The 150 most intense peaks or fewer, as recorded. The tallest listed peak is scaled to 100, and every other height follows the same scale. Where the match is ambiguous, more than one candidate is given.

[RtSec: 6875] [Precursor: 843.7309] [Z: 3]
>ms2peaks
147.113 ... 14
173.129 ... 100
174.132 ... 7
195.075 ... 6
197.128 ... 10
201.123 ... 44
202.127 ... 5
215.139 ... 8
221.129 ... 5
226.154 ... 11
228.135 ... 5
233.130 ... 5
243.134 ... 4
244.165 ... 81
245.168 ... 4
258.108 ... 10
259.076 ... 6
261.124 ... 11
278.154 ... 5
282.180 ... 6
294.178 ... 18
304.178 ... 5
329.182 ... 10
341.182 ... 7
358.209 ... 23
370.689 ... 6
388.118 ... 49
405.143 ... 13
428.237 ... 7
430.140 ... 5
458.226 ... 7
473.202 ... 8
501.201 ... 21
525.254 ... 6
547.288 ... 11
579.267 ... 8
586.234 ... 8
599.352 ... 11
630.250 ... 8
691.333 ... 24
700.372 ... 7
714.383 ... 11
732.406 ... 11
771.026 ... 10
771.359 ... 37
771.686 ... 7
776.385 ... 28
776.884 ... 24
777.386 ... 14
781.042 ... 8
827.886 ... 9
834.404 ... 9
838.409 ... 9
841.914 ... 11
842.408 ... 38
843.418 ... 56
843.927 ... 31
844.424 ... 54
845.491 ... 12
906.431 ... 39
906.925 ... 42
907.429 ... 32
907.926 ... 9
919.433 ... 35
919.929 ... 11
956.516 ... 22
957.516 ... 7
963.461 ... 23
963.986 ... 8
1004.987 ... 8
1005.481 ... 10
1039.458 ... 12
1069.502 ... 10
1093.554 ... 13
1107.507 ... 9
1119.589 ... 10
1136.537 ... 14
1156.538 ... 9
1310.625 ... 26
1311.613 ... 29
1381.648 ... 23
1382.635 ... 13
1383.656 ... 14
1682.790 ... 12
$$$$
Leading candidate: TVQEM(+15.99)IEMGLAGC(+57.02)HIEDQINPK 0.98
Calculated mass: 2528.1709 Da | Bonds covered: 15 of 21 | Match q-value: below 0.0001 | Precursor neutral mass: 2528.171 Da | Order taken from the database: T1-V2, M5-I6, G9-L10, G12-C13, I15-E16, Q18-I19
Annotation: {"173.129": "a2", "244.165": "y2", "201.123": "b2", "906.925": "y16²⁺ M+1", "906.431": "y16²⁺", "907.429": "y16²⁺ M+2", "776.385": "y14²⁺", "1310.625": "y11", "776.884": "y14²⁺ M+1", "691.333": "y12²⁺", "1381.648": "y12", "358.209": "y3", "956.516": "y8", "147.113": "y1", "777.386": "y14²⁺ M+2", "1093.554": "y9", "405.143": "internal-QEM(+15.99)", "1682.790": "y15", "547.288": "y9²⁺", "226.154": "y2-H2O", "841.914": "y15²⁺", "599.352": "y5", "714.383": "y6", "258.108": "internal-QE", "329.182": "b3", "1156.538": "y20-NH3²⁺", "907.926": "y16²⁺ M+3", "215.139": "internal-IE-CO", "957.516": "y8 M+1", "458.226": "b4", "174.132": "a2 M+1", "341.182": "y3-NH3", "228.135": "internal-VQ", "202.127": "b2 M+1", "245.168": "y2 M+1", "243.134": "internal-IE"}

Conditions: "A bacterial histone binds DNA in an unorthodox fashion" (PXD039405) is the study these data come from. Sample details: organism: Bdellovibrio bacteriovorus; material: cells; extract: whole cell extract; method: Q Exactive, HCD, 120 min gradient. Digestion: trypsin. For these spectra the fragmentation method was HCD.